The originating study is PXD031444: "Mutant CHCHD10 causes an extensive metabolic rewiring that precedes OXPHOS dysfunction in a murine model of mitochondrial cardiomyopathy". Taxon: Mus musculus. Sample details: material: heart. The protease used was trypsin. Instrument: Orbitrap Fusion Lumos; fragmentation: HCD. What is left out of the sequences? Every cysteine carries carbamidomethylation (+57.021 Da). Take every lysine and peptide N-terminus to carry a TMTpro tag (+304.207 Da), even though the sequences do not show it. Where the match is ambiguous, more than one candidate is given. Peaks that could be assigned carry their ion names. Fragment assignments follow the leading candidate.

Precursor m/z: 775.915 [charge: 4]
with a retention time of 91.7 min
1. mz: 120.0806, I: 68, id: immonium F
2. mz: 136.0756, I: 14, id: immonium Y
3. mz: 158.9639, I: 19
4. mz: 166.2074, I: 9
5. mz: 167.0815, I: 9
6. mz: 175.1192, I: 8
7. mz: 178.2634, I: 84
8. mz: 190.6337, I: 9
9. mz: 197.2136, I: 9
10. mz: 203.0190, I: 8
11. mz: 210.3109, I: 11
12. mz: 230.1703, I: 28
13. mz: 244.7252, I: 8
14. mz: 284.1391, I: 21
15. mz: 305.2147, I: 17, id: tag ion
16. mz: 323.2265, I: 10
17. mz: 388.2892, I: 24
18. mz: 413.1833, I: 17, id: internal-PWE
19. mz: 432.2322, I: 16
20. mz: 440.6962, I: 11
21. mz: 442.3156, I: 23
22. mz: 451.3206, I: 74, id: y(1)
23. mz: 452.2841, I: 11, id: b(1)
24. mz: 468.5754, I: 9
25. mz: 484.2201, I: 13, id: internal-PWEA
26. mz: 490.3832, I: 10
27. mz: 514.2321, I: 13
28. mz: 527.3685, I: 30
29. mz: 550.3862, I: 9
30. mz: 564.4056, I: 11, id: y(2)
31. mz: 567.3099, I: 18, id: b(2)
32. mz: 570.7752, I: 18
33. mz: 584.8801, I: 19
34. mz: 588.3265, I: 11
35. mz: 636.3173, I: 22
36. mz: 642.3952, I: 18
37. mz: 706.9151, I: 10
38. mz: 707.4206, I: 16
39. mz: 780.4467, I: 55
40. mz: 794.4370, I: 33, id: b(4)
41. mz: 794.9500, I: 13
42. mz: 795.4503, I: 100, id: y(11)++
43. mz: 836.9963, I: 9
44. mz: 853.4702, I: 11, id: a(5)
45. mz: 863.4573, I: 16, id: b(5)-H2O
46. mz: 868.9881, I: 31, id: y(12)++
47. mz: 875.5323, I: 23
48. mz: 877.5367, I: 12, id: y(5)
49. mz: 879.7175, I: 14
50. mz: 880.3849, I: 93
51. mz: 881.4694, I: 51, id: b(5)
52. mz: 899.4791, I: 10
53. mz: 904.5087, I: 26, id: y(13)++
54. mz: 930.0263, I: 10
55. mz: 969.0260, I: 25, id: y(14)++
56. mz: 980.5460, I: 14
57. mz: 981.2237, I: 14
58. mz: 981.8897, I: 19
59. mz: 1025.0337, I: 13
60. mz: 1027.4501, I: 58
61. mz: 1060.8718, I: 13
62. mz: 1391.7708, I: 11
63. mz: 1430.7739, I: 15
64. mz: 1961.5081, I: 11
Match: FDLNSPWEAFPAYRQPPESLK (confidence 0.99)
Formula: C133[13C]14H216N30[15N]4O39
Explained intensity: 38%
Bond coverage: 11 of 20
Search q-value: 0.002
From protein: NADH dehydrogenase [ubiquinone] iron-sulfur protein 3, mitochondrial (Ndufs3, Q9DCT2)
Protein positions: 232-252
Order taken from the database: L3-N4, P6-W7, P11-P16, P17-S19